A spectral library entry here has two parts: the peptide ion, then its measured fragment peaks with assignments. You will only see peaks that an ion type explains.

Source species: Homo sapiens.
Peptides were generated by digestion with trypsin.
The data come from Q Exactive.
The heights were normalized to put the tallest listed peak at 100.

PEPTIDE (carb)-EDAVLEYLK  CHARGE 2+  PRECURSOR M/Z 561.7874
129.102 / 2.8 y(1)-H2O
130.087 / 1.3 y(1)-NH3
136.076 / 5.9 imm. Y
145.061 / 6.4 a(1)
147.113 / 4.3 y(1)
173.056 / 19.0 b(1)
213.160 / 2.6 internal VL
215.139 / 1.9 internal LE-CO
225.125 / 1.4 internal LE-H2O
243.135 / 5.8 internal LE
260.198 / 5.1 y(2)
286.140 / 3.2 internal DAV
288.082 / 33.8 b(2)
331.124 / 3.1 a(3)
342.204 / 5.6 internal VLE
359.120 / 21.5 b(3)
399.222 / 4.9 internal DAVL
406.198 / 21.6 internal LEY
423.261 / 17.9 y(3)
458.185 / 5.0 b(4)
534.289 / 6.6 y(4)-H2O
552.306 / 28.3 y(4)
665.387 / 100.0 y(5)
764.462 / 67.1 y(6)
Match probability: 90%